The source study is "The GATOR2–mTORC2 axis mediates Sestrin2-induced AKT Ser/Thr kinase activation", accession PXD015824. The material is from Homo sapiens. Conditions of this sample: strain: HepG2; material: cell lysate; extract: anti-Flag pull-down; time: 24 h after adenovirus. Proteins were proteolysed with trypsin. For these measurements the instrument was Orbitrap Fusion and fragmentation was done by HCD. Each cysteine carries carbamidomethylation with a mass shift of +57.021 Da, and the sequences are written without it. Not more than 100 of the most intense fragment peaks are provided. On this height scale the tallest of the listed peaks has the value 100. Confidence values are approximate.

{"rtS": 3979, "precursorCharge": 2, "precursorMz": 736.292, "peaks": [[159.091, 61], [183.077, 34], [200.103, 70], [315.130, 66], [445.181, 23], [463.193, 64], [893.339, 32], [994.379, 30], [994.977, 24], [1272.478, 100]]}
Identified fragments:
y10: 1272.478
b2: 200.103
b3: 315.130
y4: 463.193
immonium W: 159.091
b2-NH3: 183.077
y7: 893.339
y8: 994.379
y4-H2O: 445.181
Potential peptides:
- AQDYTWEDHGYS	90%
Theoretical neutral mass: 1470.5688 Da | Matched intensity: 95% | Organism: Homo sapiens | Measured neutral mass: 1470.569 Da | Cleavage: one end was not made by the enzyme